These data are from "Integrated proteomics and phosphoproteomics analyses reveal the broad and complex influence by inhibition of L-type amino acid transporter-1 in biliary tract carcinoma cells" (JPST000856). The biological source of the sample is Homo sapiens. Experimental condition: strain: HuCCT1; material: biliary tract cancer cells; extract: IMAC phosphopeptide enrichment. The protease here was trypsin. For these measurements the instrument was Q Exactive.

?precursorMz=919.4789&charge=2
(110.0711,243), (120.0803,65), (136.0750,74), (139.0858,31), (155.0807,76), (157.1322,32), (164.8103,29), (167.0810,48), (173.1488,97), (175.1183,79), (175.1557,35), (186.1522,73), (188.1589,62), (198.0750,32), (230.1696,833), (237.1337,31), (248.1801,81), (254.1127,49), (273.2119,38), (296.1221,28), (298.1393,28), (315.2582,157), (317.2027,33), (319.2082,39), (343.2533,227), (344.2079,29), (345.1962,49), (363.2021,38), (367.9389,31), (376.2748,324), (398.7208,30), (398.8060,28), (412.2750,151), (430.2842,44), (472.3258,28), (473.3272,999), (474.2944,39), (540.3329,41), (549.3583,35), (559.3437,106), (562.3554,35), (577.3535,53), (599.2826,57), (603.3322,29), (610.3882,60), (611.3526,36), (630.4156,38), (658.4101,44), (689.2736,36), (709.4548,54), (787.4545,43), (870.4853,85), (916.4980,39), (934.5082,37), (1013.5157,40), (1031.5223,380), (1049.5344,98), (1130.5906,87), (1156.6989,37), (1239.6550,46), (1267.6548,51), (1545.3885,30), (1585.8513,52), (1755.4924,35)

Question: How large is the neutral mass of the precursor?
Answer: 1836.943 Da, calculated as (m/z − 1.00728) × 2.

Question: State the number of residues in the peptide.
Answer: The peptide has 11 residues.

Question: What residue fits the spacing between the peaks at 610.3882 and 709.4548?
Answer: Between the peaks lies a gap of 99.0666, matching valine (V), for which the residue mass is 99.0684.

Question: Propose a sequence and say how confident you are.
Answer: [TMT6plex]-IS[Phospho]FVEEDVHPK[TMT6plex], probability 99%

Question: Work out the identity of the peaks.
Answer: immonium H = 110.0711 | immonium F = 120.0803 | intact tag = 230.1696 | VH internal = 237.1337 | a1 = 315.2582 | b1 = 343.2533 | y1 = 376.2748 | b2-H3PO4 = 412.2750 | y2 = 473.3272 | b3-H3PO4 = 559.3437 | y3 = 610.3882 | b4-H3PO4 = 658.4101 | y4 = 709.4548 | b5-H3PO4 = 787.4545 | prec-H3PO4^2+ = 870.4853 | b6-H3PO4 = 916.4980 | b7-H3PO4 = 1031.5223 | b8-H3PO4 = 1130.5906 | b9-H3PO4 = 1267.6548

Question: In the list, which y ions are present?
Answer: y1, y2, y3 and y4.

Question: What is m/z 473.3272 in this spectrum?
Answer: m/z 473.3272 corresponds to y2, i.e. the last 2 residues (PK), charge 1+.

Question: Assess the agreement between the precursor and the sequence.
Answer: Error in ppm: +0.2 (calculated m/z 919.4787).

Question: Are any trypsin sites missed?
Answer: Zero.